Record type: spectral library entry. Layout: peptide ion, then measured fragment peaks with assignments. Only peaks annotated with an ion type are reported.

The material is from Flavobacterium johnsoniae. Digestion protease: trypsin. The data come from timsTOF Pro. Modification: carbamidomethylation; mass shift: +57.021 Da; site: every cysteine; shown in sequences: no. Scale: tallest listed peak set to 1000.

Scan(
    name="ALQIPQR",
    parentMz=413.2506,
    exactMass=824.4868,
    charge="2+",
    masses=[641.373, 400.230, 513.315, 624.348, 383.203, 286.149, 754.464, 303.176, 496.287],
    heights=[1000, 737, 590, 342, 208, 59, 54, 34, 24],
    label=["y5", "y3", "y4", "y5-NH3", "y3-NH3", "y2-NH3", "y6", "y2", "y4-NH3"]
)
Probability correct: 0.99

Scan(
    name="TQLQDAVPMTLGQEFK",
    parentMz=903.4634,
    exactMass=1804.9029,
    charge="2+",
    masses=[1050.531, 756.386, 586.282, 657.320, 739.361, 1335.671, 640.294, 1149.587, 721.375, 738.375, 551.288, 471.251, 639.312, 953.488, 343.199],
    heights=[1000, 497, 291, 258, 229, 106, 102, 96, 87, 77, 72, 71, 54, 52, 51],
    label=["y9", "b7", "b5", "b6", "b7-NH3", "y12", "b6-NH3", "y10", "y6", "b7-H2O", "y4", "b4", "b6-H2O", "y8", "b3"]
)
Probability correct: 0.99

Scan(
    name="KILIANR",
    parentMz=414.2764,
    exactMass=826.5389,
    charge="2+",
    masses=[586.368, 699.452, 473.283, 343.166, 360.199, 569.343],
    heights=[1000, 655, 464, 125, 103, 66],
    label=["y5", "y6", "y4", "y3-NH3", "y3", "y5-NH3"]
)
Probability correct: 0.98